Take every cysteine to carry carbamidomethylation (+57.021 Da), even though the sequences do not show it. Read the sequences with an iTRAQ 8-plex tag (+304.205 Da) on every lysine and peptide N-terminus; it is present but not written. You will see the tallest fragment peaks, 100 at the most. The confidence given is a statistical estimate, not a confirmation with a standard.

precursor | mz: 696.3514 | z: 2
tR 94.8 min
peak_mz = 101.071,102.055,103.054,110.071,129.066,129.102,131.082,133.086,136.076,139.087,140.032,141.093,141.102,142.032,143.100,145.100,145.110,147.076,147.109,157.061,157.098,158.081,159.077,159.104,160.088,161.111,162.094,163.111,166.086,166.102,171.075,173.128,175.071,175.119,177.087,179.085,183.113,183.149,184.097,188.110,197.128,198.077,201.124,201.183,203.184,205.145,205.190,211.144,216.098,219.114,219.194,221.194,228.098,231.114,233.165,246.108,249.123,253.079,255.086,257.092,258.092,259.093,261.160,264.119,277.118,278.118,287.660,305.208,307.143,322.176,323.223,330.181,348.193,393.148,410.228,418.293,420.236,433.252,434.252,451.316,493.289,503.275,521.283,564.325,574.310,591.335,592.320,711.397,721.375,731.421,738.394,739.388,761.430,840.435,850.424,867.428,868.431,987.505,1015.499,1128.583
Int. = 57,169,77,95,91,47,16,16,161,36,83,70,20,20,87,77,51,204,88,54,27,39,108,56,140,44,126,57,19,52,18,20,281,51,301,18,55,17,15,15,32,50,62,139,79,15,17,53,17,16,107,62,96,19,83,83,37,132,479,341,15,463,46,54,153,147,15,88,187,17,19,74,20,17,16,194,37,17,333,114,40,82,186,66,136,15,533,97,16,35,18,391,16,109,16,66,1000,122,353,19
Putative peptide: ESAFEFLSSA
Chance of being right: 99%
Close rivals: none in contention
Modifications: only the fixed ones
Chemical formula: C56[13C]7H94N13[15N]O21
Mass error: -2.9 ppm
Intensity explained: 42%
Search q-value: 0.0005
From protein: Malate dehydrogenase, cytoplasmic (MDH1, P40925)
Species: Homo sapiens
Precursor neutral mass: 1390.688 Da
Residues whose order the peaks leave open: S9-A10
Fragment ions: b5 868.431 | b3 592.320 | b4 739.388 | b6 1015.499 | b1 434.252 | y2 177.087 | b2 521.283 | imm. E 102.055 | b3-18 574.310 | a6 987.505 | a5 840.435 | y2-18 159.077 | a4 711.397 | y3-18 246.108 | b2-18 503.275 | int. FLS-18 330.181 | a3 564.325 | y3 264.119 | a2 493.289 | int. FLS 348.193 | b7 1128.583 | b4-18 721.375 | b5-18 850.424

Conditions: Source organism: Homo sapiens. Recorded for this sample: material: uterosacral ligament connective tissue. Digestion protease: trypsin. Run on Q Exactive.